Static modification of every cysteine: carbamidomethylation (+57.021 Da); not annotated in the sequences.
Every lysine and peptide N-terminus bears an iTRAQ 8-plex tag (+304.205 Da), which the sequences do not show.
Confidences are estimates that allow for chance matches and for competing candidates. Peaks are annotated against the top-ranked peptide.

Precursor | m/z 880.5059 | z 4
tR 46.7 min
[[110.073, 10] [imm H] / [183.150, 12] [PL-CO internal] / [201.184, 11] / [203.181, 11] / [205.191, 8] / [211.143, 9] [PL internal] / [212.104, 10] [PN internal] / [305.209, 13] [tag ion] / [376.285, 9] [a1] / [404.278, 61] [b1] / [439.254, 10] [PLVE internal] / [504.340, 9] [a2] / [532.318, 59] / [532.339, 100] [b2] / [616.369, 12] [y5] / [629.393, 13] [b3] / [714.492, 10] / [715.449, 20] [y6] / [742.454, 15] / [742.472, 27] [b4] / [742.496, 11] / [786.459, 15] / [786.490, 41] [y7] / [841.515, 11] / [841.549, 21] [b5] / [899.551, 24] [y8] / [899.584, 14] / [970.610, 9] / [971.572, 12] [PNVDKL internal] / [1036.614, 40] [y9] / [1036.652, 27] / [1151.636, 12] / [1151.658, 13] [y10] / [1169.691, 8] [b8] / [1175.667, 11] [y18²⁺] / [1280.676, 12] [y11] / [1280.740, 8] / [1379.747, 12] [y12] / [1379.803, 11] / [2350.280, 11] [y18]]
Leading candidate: VQPLVEAQPNVDKLVEDHLAVQSLIR
Posterior probability: 0.99
Could also be: -
Modifications: only the fixed ones
Molecular formula: C143[13C]14H264N42[15N]2O46
Monoisotopic mass: 3518.0082 Da
Precursor mass error: -3.9 ppm
Backbone bonds with an ion: 14 of 25
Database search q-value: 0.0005
From protein: 2-oxoglutarate dehydrogenase complex component E1 (OGDH, A0ABI7XWC9)
Residues: 287-312
Residues the ladder does not order: E6-Q8, P9-L14, Q22-R26

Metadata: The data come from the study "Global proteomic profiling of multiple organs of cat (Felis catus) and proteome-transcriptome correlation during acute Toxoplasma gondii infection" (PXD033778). organism=Felis catus. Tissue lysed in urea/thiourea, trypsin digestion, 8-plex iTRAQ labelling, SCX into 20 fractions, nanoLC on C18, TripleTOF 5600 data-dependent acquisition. Conditions of this sample: time: 7 days post-infection. Proteolysis was carried out with trypsin. Instrument for these spectra: TripleTOF 5600.